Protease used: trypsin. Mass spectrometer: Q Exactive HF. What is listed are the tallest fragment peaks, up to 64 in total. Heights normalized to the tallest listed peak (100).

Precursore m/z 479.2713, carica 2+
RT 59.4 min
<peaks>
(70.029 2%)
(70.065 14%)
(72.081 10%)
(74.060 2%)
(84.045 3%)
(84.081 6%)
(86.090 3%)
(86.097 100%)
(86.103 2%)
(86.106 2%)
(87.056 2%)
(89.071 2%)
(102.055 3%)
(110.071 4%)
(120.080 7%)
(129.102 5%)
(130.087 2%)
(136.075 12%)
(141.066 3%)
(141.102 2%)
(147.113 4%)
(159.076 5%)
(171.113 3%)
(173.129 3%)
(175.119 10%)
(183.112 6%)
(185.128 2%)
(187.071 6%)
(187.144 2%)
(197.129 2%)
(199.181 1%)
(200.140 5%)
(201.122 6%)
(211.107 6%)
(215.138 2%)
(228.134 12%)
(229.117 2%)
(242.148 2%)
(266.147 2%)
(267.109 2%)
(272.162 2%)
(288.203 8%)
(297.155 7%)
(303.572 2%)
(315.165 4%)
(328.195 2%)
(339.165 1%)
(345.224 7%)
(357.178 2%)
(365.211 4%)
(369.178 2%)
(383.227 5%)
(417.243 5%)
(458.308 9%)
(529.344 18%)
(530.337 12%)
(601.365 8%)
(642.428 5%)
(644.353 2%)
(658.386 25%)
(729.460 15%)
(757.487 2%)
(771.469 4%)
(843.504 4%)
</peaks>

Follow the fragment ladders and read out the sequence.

Charge 2+ and m/z 479.2713 put the neutral mass of the precursor at 956.528 Da.

y series, C-terminal end first, starting from the mass of water plus a proton (19.018):
y1 175.119: +156.101 = R
y2 288.203: +113.084 = L/I
y3 417.243: +129.040 = E
y4 530.337: +113.094 = L/I
y5 601.365: +71.028 = A
y6 658.386: +57.021 = G
y7 771.469: +113.083 = L/I
The last y ion falls 186.07 short of MH+, which corresponds to a gap, perhaps W, or A + D, or E + G

b series, read from the N-terminus, beginning at a proton (1.007):
b ion 187.071: +186.064 = a gap, perhaps W, or A + D, or E + G
b ion 357.178: +170.107 = a gap, perhaps A + V, or G + L/I

Sequence with mass gaps: <gap 186.064>LGALELR. Leu and Ile weigh the same, so both are written L.

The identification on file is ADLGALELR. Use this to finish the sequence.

186.064 Da is AD, whose residues add up to 186.064.
Total: 956.529 Da calculated, 956.528 Da from the precursor.

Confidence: 0.99
Matched peaks: 84.045 imm. E-18 | 86.097 imm. L/I | 102.055 imm. E | 159.076 a2 | 171.113 int(LG) | 175.119 y1 | 185.128 int(AL) | 187.071 b2 | 201.122 int(DL-28) | 229.117 int(DL) | 242.148 int(LGA) | 272.162 a3 | 288.203 y2 | 339.165 b4-18 | 357.178 b4 | 417.243 y3 | 530.337 y4 | 601.365 y5 | 658.386 y6 | 771.469 y7
Probably mixed in: LNSLAIGLR (2+, m/z 478.80): 228.134 b2 | 315.165 b3 | 345.224 y3 | 458.308 y4 | 529.344 y5 | 642.428 y6 | 729.460 y7 | 843.504 y8